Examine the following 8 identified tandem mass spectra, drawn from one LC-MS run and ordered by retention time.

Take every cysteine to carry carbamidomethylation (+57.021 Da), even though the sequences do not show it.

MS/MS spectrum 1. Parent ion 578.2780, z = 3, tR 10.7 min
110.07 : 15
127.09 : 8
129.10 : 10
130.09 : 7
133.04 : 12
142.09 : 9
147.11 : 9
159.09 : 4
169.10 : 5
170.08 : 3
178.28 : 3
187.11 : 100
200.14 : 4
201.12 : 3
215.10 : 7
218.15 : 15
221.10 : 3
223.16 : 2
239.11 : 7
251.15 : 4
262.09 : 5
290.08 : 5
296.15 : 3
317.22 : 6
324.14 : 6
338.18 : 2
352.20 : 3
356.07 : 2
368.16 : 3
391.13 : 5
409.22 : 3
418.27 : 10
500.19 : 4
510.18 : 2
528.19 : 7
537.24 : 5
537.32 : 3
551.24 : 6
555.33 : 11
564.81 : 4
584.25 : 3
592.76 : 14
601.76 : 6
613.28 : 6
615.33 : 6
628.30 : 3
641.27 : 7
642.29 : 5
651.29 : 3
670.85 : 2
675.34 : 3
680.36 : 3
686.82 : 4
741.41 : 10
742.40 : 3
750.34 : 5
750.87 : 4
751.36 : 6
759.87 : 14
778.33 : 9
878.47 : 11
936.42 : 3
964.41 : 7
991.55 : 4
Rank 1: DVCETHLHWHTVAK
Estimated confidence: 0.99
Marked peaks:
mz,ion
187.11,a2
218.15,y2
110.07,imm H
759.87,y12²⁺
133.04,imm C(cam)
878.47,y7
555.33,y5
741.41,y6
418.27,y4
129.10,y1-H2O
147.11,y1
239.11,int TH
528.19,int CETH
130.09,y1-NH3
215.10,b2
324.14,int HW
317.22,y3
615.33,y10²⁺
751.36,y12-NH3²⁺
290.08,int CE
262.09,int CE-CO
391.13,int CET
750.87,y12-H2O²⁺
159.09,imm W
991.55,y8
200.14,y2-H2O
564.81,y9²⁺
251.15,int HL
352.20,int THL
537.32,y5-H2O
368.16,int ETH
221.10,int TH-H2O
409.22,int HTVA
296.15,int HW-CO
201.12,y2-NH3
670.85,y11-H2O²⁺
223.16,int HL-CO
338.18,int HTV

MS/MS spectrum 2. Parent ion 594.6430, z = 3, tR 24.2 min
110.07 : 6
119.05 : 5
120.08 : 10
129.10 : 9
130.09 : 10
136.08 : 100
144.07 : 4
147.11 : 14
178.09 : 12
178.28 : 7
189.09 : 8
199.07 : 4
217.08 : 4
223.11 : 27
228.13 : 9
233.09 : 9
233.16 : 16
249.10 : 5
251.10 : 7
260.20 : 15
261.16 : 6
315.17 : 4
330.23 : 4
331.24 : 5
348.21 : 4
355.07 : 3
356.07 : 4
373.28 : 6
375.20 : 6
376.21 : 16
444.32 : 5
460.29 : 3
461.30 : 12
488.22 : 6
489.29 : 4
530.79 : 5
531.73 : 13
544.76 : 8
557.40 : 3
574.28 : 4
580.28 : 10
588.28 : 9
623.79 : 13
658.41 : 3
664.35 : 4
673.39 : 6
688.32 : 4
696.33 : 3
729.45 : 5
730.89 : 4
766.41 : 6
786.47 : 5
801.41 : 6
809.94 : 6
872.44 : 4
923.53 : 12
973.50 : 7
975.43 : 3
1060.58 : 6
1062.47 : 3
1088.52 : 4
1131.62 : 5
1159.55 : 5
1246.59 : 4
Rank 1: YSADTLAHHNDIALLK
Estimated confidence: 0.99
Marked peaks:
mz,ion
136.08,imm Y
223.11,a2
260.20,y2
147.11,y1
923.53,y8
130.09,y1-NH3
233.09,b2-H2O
129.10,y1-H2O
189.09,int DT-CO
251.10,b2
110.07,imm H
1060.58,y9
809.94,y15²⁺
766.41,y14²⁺
673.39,y12²⁺
373.28,y3
801.41,y15-NH3²⁺
444.32,y4
530.79,y9²⁺
1131.62,y10
786.47,y7
199.07,int DT-H2O
217.08,int DT
730.89,y13²⁺
696.33,b13-H2O²⁺
557.40,y5

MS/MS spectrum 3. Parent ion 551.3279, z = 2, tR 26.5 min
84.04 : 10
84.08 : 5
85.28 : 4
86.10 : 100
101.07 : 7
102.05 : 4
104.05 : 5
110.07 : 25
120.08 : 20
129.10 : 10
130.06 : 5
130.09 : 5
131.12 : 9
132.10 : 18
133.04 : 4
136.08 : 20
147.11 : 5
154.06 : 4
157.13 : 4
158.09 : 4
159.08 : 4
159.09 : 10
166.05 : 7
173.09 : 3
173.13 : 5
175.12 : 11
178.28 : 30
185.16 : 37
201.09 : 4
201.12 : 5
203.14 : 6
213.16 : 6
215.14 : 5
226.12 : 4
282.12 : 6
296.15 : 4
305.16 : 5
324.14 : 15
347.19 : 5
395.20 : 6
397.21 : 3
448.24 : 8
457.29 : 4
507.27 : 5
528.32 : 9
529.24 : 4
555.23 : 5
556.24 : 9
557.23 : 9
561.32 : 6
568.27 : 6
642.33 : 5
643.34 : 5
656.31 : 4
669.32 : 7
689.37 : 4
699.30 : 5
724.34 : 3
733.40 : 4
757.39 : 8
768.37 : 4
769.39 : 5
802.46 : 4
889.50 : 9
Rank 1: VISLQLTAEK
Estimated confidence: 0.90
Marked peaks:
mz,ion
86.10,imm L/I
185.16,a2
84.04,imm E-H2O
129.10,y1-H2O
889.50,y8
448.24,y4
101.07,imm Q
561.32,y5
213.16,b2
147.11,y1
84.08,imm K-NH3
347.19,y3
130.09,y1-NH3
102.05,imm E
802.46,y7

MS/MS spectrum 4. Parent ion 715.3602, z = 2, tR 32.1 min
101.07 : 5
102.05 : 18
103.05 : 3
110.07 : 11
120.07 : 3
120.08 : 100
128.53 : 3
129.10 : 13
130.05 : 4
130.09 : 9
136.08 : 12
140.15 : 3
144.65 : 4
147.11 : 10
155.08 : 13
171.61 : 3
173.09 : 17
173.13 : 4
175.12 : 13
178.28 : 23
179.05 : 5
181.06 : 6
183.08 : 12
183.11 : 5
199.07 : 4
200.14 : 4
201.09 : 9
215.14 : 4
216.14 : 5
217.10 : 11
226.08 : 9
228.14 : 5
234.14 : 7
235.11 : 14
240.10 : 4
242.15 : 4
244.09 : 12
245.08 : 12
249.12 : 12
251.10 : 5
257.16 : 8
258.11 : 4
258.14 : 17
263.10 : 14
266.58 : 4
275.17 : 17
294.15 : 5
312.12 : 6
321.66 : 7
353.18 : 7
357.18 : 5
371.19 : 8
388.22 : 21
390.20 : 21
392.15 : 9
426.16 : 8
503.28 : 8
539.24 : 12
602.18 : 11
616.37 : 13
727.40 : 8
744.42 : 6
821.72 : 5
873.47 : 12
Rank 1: EAENLEQLIDQK
Estimated confidence: 0.99
Marked peaks:
mz,ion
390.20,y3
102.05,a1
258.14,y2-NH3
275.17,y2
173.09,a2
616.37,y5
129.10,y1-H2O
539.24,b5-H2O
873.47,y7
183.08,b2-H2O
147.11,y1
201.09,b2
130.09,y1-NH3
426.16,b4-H2O
503.28,y4
257.16,y2-H2O
727.40,y6-NH3
371.19,int LEQ
353.18,int LEQ-H2O
744.42,y6
312.12,b3-H2O
357.18,int ENL
101.07,imm Q

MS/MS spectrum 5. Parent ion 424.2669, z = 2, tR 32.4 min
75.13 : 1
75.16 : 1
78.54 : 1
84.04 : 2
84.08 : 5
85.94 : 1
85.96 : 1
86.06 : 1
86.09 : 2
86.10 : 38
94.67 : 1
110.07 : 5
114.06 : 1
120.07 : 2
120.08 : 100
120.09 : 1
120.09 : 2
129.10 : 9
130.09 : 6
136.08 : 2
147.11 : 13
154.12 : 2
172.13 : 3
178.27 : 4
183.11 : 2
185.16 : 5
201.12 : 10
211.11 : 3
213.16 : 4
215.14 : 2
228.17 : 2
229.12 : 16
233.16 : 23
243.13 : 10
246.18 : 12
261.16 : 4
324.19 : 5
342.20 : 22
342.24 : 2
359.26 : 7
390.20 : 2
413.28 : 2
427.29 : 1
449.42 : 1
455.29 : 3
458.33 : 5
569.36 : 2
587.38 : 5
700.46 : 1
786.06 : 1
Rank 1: FLEVLVK
Estimated confidence: 0.99
Marked peaks:
mz,ion
120.08,imm F
86.10,imm L/I
233.16,a2
342.20,int LEV
229.12,int EV
147.11,y1
246.18,y2
243.13,int LE
201.12,int EV-CO
129.10,y1-H2O
359.26,y3
130.09,y1-NH3
324.19,int LEV-H2O
185.16,int VL-CO
587.38,y5
84.08,imm K-NH3
458.33,y4
213.16,int VL
261.16,b2
211.11,int EV-H2O
455.29,int LEVL
215.14,int LE-CO
390.20,b3
228.17,y2-H2O
569.36,y5-H2O
84.04,imm E-H2O
700.46,y6

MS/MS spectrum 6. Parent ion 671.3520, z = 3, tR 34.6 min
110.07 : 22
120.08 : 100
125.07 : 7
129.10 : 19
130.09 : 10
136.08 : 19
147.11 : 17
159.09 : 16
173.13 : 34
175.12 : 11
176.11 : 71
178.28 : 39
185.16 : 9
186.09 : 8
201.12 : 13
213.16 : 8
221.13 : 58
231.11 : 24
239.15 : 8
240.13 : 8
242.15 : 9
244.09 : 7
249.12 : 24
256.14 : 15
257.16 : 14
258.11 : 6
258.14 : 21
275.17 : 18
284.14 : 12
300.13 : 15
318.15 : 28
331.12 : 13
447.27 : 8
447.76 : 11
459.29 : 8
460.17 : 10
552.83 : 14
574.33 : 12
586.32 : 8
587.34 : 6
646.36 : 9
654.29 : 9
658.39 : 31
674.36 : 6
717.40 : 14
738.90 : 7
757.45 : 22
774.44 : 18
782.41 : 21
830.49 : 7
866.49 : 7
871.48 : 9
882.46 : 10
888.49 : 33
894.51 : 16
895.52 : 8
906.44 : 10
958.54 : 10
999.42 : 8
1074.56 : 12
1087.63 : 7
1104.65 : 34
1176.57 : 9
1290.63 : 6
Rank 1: FTSLSDQEPLHVAQALQK
Estimated confidence: 0.99
Marked peaks:
mz,ion
120.08,imm F
221.13,a2
173.13,int SL-CO
1104.65,y10
658.39,y6
318.15,b3-H2O
231.11,b2-H2O
249.12,b2
757.45,y7
110.07,imm H
782.41,y14²⁺
258.14,y2-NH3
129.10,y1-H2O
275.17,y2
147.11,y1
894.51,y8
257.16,y2-H2O
552.83,y10²⁺
201.12,int SL
331.12,int SDQ
447.76,y8²⁺
130.09,y1-NH3
460.17,int SDQE
882.46,y16²⁺
242.15,int LQ
459.29,y4
244.09,int DQ
1087.63,y10-NH3
738.90,y13²⁺
587.34,y5

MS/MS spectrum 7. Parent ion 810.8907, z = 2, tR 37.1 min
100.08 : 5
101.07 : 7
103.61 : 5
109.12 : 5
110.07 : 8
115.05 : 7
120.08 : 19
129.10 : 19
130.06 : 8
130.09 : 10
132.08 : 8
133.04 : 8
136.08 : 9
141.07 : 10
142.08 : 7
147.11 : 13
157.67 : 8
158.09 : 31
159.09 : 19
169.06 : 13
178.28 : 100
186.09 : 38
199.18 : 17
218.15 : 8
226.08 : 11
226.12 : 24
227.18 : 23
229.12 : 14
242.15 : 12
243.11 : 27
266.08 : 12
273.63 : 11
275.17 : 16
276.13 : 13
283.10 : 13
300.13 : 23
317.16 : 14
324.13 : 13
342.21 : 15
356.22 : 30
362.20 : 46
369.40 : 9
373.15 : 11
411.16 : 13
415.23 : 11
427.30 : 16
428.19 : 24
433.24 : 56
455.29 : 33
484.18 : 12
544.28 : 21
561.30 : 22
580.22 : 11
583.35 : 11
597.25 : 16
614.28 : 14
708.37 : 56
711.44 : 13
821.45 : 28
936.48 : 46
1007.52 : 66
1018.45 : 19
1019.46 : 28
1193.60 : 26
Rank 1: NANQWADIFQASGAK
Estimated confidence: 0.99
Marked peaks:
mz,ion
1007.52,y10
708.37,y7
433.24,y5
936.48,y9
362.20,y4
186.09,b2
158.09,a2
821.45,y8
243.11,int NQ
1193.60,y11
428.19,b4
300.13,b3
561.30,y6
544.28,y6-NH3
120.08,imm F
159.09,imm W
129.10,y1-H2O
597.25,b5-NH3
275.17,y3
614.28,b5
229.12,int DI
276.13,int FQ
283.10,b3-NH3
411.16,b4-NH3
147.11,y1
169.06,b2-NH3
373.15,int WAD
415.23,y5-H2O
130.09,y1-NH3
218.15,y2
101.07,imm Q

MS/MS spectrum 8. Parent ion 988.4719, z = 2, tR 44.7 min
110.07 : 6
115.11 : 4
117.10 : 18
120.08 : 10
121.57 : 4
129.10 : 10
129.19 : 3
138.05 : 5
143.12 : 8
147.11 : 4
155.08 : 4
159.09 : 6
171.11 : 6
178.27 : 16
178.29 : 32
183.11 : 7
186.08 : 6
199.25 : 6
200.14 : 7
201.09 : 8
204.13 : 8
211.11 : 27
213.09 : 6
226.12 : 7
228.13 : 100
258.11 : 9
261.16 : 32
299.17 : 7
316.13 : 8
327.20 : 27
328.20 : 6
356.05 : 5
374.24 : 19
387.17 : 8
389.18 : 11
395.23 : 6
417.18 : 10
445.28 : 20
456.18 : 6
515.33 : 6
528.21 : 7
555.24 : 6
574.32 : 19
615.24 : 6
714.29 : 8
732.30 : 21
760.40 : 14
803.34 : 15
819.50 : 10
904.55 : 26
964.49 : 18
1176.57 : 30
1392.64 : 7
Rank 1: VQVAEGSEPDGFWEALGGK
Estimated confidence: 0.99
Marked peaks:
mz,ion
228.13,b2
261.16,y3
1176.57,y11
211.11,b2-NH3
327.20,b3
732.30,int PDGFWE
445.28,y5
574.32,y6
374.24,y4
964.49,y9
760.40,y7
120.08,imm F
129.10,y1-H2O
417.18,int PDGF
258.11,int AEG
204.13,y2
387.17,int WEA
316.13,int WE
201.09,int AE
143.12,int VA-CO
200.14,a2
1392.64,y13
299.17,int QVA
213.09,int PD
159.09,imm W
171.11,int VA
147.11,y1

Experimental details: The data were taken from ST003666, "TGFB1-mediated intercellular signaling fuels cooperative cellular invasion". Organism(s): Homo sapiens. Sample details: material: conditioned medium; strain: follower subpopulation. Proteins were proteolysed with trypsin. Peptides were fragmented with HCD and the spectra were recorded on Thermo Orbitrap Fusion Lumos Tribrid.